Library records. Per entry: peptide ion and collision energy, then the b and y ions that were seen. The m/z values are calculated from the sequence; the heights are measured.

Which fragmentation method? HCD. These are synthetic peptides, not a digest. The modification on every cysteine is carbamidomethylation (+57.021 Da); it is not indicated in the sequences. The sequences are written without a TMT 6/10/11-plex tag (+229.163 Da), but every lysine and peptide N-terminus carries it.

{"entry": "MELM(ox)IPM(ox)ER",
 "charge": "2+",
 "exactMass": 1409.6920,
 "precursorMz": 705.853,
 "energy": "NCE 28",
 "peaks": [[175.119, 100, "y1+"], [304.162, 18, "y2+"], [361.211, 45, "b1+"], [490.253, 64, "b2+"], [548.250, 36, "y4+"], [603.337, 36, "b3+"], [661.334, 9, "y5+"], [750.373, 36, "b4+"], [863.457, 55, "b5+"], [921.453, 9, "y7+"]]}

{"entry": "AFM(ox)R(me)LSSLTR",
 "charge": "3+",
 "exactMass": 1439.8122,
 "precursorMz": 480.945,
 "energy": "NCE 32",
 "peaks": [[175.119, 100, "y1+"], [276.167, 8, "y2+"], [301.207, 26, "b1+"], [383.218, 14, "b4++"], [389.251, 12, "y3+"], [423.761, 18, "y7++"], [448.276, 34, "b2+"], [476.283, 92, "y4+"], [526.792, 21, "b7++"], [563.315, 87, "y5+"], [583.334, 26, "b8++"], [595.311, 14, "b3+"], [633.858, 20, "b9++"], [676.399, 43, "y6+"]]}

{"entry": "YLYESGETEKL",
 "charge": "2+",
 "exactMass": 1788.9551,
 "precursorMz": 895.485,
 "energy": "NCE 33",
 "peaks": [[393.234, 100, "b1+"], [489.360, 51, "y2+"], [506.318, 79, "b2+"], [618.402, 16, "y3+"], [669.381, 41, "b3+"], [719.450, 32, "y4+"], [798.424, 48, "b4+"], [829.938, 66, "b10++"], [848.493, 7, "y5+"], [885.456, 23, "b5+"], [905.514, 31, "y6+"], [992.546, 55, "y7+"], [1071.520, 21, "b7+"], [1121.589, 27, "y8+"], [1284.652, 51, "y9+"], [1301.610, 17, "b9+"], [1397.736, 34, "y10+"]]}

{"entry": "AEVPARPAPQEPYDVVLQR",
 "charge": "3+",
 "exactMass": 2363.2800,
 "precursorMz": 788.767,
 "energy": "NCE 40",
 "peaks": [[175.119, 64, "y1+"], [301.207, 23, "b1+"], [303.178, 11, "y2+"], [416.262, 10, "y3+"], [427.258, 11, "b6++"], [430.250, 87, "b2+"], [475.785, 2, "b7++"], [511.303, 12, "b8++"], [515.330, 10, "y4+"], [529.318, 84, "b3+"], [559.830, 2, "b9++"], [614.398, 80, "y5+"], [623.859, 15, "b10++"], [626.371, 6, "b4+"], [672.351, 3, "y11++"], [688.380, 44, "b11++"], [697.408, 13, "b5+"], [729.425, 9, "y6+"], [736.907, 3, "b12++"], [818.438, 6, "b13++"], [834.447, 1, "y14++"], [853.509, 3, "b6+"], [875.952, 100, "b14++"], [892.489, 6, "y7+"], [918.492, 10, "y16++"], [925.486, 13, "b15++"], [968.026, 9, "y17++"], [975.020, 5, "b16++"], [989.541, 46, "y8+"], [1021.599, 2, "b8+"], [1032.547, 3, "y18++"], [1095.591, 4, "b18++"], [1118.584, 11, "y9+"], [1246.643, 4, "y10+"], [1343.695, 16, "y11+"], [1375.753, 2, "b11+"], [1414.733, 3, "y12+"], [1511.785, 15, "y13+"], [1750.896, 1, "b14+"]]}

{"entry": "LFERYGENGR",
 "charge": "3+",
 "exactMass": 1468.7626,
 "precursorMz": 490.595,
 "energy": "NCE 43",
 "peaks": [[175.119, 66, "y1+"], [232.140, 20, "y2+"], [343.254, 100, "b1+"], [346.183, 54, "y3+"], [388.237, 25, "b4++"], [426.210, 25, "y7++"], [469.768, 3, "b5++"], [475.226, 18, "y4+"], [490.323, 66, "b2+"], [490.731, 5, "y8++"], [498.279, 9, "b6++"], [532.247, 97, "y5+"], [562.801, 23, "b7++"], [564.265, 20, "y9++"], [619.365, 39, "b3+"], [619.822, 7, "b8++"], [648.333, 21, "b9++"], [695.311, 72, "y6+"]]}